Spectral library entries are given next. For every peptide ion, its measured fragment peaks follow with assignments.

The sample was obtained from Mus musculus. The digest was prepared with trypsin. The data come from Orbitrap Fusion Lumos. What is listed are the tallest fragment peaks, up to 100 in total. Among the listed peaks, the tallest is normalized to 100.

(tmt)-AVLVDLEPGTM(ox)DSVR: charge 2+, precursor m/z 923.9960
155.082; 4 [int(PG)]
158.093; 8 [y1-NH3]
159.101; 5
159.113; 7 [int(SV-CO)]
173.150; 4
175.119; 48 [y1]
175.157; 2
176.160; 4
185.165; 3 [int(VL-CO)]
186.153; 4
187.108; 4 [int(SV)]
188.160; 6
201.124; 2
213.160; 5 [int(VL)]
228.135; 2
229.167; 2
230.171; 71 [intact tag]
238.119; 4 [int(PGT-H2O)]
248.181; 2
256.130; 8 [int(PGT)]
257.161; 5 [y2-NH3]
258.169; 2
273.213; 40 [a1]
274.188; 9 [y2]
284.125; 2 [int(EPG)]
286.104; 2
300.205; 3
300.224; 2
301.208; 100 [b1]
321.157; 4
328.187; 5 [int(LVD)]
328.199; 7
339.167; 7
343.210; 4 [y3-H2O]
344.194; 5 [y3-NH3]
361.220; 73 [y3]
367.162; 4
369.189; 5
372.282; 32 [a2]
390.178; 3
399.274; 3
399.293; 4
400.277; 92 [b2]
403.166; 2 [int(PGTM(ox))]
427.256; 3 [int(VLVD)]
430.242; 7
436.184; 3
454.194; 12
459.221; 4 [y4-NH3]
469.371; 2
476.248; 10 [y4]
485.366; 11 [a3]
502.227; 3
505.206; 3
513.361; 71 [b3]
518.193; 2 [int(PGTM(ox)D)]
523.216; 5
533.269; 46
541.226; 3
559.285; 4 [y5-CH4SO]
584.435; 7 [a4]
594.290; 2
612.301; 3
612.430; 27 [b4]
617.291; 6
622.285; 4
642.285; 4
655.473; 3
660.333; 2 [y6-CH4SO]
699.462; 4 [a5]
717.355; 3 [y7-CH4SO]
726.455; 4
727.457; 94 [b5]
754.375; 5
770.382; 4
779.371; 2
786.376; 2
796.397; 4
797.382; 13
812.546; 5 [a6]
814.408; 75 [y8-CH4SO]
840.541; 25 [b6]
878.406; 4 [y8]
882.989; 2
891.996; 22 [precursor-CH4SO++]
941.589; 7 [a7]
943.450; 7 [y9-CH4SO]
969.584; 32 [b7]
1012.509; 3
1038.523; 3
1056.534; 47 [y10-CH4SO]
1154.538; 3
1171.561; 17 [y11-CH4SO]
1270.630; 13 [y12-CH4SO]
1383.714; 14 [y13-CH4SO]
1482.783; 8 [y14-CH4SO]
1553.821; 5
1608.836; 2
1624.857; 6
1625.857; 11
Probability: 99%

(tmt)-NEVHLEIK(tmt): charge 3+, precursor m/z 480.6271
120.081; 2
136.076; 3
158.093; 1
166.061; 3
173.150; 3
175.119; 3
175.157; 2
176.160; 4
177.103; 1
178.134; 1
186.153; 3
188.160; 4
197.129; 2
201.124; 2
209.140; 2 [int(VH-CO)]
215.139; 5 [int(LE-CO)]
218.151; 1
220.108; 2
221.160; 1
222.157; 1
223.156; 6 [int(HL-CO)]
229.167; 2
230.171; 58 [intact tag]
237.135; 3 [int(VH)]
243.134; 3 [int(LE)]
244.653; 1
247.197; 1
248.181; 8
251.151; 5 [int(HL)]
255.150; 1
258.651; 1
272.669; 1
274.188; 4
280.166; 2
280.221; 1
313.244; 2
315.260; 8
316.219; 2 [a1]
330.271; 1
331.255; 2
333.201; 3
335.243; 1
341.198; 11
343.255; 11
344.197; 1
344.214; 14 [b1]
345.197; 1
355.196; 26 [b4++]
359.214; 1
359.250; 2 [y1-NH3]
362.183; 2 [int(HLE-H2O)]
362.234; 8
367.230; 1
375.273; 2
376.276; 55 [y1]
379.234; 2
380.193; 2 [int(HLE)]
386.261; 1
393.234; 2
409.263; 1
411.738; 2 [b5++]
411.770; 1
429.267; 1
434.777; 2 [y5++]
444.303; 2
444.783; 4
445.261; 20 [a2]
447.313; 1
472.253; 3
472.298; 16
473.256; 100 [b2]
476.259; 3 [b6++]
476.283; 1
488.358; 1
489.361; 44 [y2]
518.350; 1
544.330; 19 [a3]
557.387; 1
571.321; 2
572.325; 92 [b3]
585.382; 5
600.393; 12 [y3-H2O]
603.393; 3
607.330; 2
618.403; 49 [y3]
644.382; 1
681.389; 7 [a4]
709.384; 12 [b4]
713.478; 1 [y4-H2O]
721.371; 1
731.487; 28 [y4]
785.501; 2
788.510; 1
802.430; 2
802.524; 16
803.524; 21
805.437; 2 [b5-NH3]
805.534; 15
806.532; 17
868.546; 2 [y5]
Probability: 99%

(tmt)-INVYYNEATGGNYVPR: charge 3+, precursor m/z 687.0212
136.077; 100 [imm. Y]
140.083; 3
147.045; 1
155.083; 1 [int(AT-H2O)]
158.093; 2 [y1-NH3]
159.077; 2 [int(TG)]
172.073; 2 [int(GN)]
173.093; 3 [int(AT)]
175.120; 11 [y1]
183.078; 1
185.057; 2
199.073; 1
212.141; 2
216.099; 4 [int(TGG)]
226.084; 8 [int(NE-H2O)]
229.095; 5 [int(GGN)]
230.152; 1
230.172; 10 [intact tag]
233.094; 3
235.146; 1
244.095; 8 [int(NE)]
250.120; 3 [int(YN-CO)]
254.163; 1 [y2-H2O]
255.147; 16 [y2-NH3]
261.089; 3
272.174; 29 [y2]
278.115; 10 [int(YN)]
290.116; 1
299.141; 3
315.133; 1 [int(NEA)]
315.262; 6 [a1]
330.143; 3 [int(TGGN)]
335.138; 3 [int(GNY)]
343.257; 11 [b1]
347.138; 1
354.216; 2 [y3-NH3]
360.221; 1
362.138; 2
364.164; 4
371.243; 6 [y3]
377.185; 1 [int(NVY)]
390.133; 3
392.160; 4 [int(GGNY)]
407.159; 2 [int(YNE)]
429.306; 2 [a2]
446.207; 3
448.186; 2
457.301; 39 [b2]
465.213; 1
475.198; 1
476.182; 1
493.208; 3
528.375; 24 [a3]
534.308; 5 [y4]
547.256; 1
556.370; 56 [b3]
563.297; 3
631.326; 1 [y5-NH3]
648.352; 2 [y5]
691.440; 7 [a4]
705.374; 6 [y6]
719.435; 37 [b4]
762.395; 15 [y7]
819.418; 1
854.504; 3 [a5]
863.444; 13 [y8]
882.499; 9 [b5]
916.471; 1 [y9-H2O]
934.481; 7 [y9]
996.543; 5 [b6]
1045.514; 1 [y10-H2O]
1063.525; 1 [y10]
1125.586; 1 [b7]
1177.568; 1 [y11]
Probability: 99%